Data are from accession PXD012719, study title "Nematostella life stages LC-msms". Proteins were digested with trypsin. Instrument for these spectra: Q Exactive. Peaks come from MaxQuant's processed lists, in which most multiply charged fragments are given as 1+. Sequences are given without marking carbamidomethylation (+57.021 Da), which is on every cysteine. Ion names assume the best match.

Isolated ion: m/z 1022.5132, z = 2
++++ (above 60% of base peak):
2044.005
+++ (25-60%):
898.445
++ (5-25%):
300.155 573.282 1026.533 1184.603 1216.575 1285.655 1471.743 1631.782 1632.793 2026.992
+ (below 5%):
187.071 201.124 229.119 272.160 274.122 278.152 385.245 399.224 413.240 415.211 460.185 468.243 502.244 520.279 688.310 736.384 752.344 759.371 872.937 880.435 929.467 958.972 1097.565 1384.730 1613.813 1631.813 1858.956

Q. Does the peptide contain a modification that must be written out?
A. Negative.

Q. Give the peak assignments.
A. b2 = 187.07 | int VT = 201.12 | int LD = 229.12 | a3 = 272.16 | int IC = 274.12 | y2 = 278.15 | b3 = 300.16 | a4 = 385.25 | b4 = 413.24 | y3 = 415.21 | y4 = 502.24 | y5 = 573.28 | y6 = 688.31 | b14^2 = 736.38 | b7 = 759.37 | y16^2 = 872.94 | y8-H2O = 880.44 | y8 = 898.45 | y9 = 1026.53 | y10 = 1097.57 | y11 = 1184.60 | y12 = 1285.66 | y13 = 1384.73 | b14 = 1471.74 | y15 = 1631.78 | y15 M+1 = 1632.79 | p = 2044.01

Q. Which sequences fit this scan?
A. GEIICSVTSAKPLDASHMK (very high)

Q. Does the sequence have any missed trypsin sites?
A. Missed sites: 0.

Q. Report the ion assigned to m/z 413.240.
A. m/z 413.240 is identified as b4, representing the first 4 residues (GEII), charge 1+.

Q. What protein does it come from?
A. Oligomycin sensitivity conferral protein (NEMVEDRAFT_v1g94346, A7RV43), residues 137 to 155.

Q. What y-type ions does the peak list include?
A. y2, y3, y4, y5, y6, y8, y9, y10, y11, y12, y13, y15 and y16.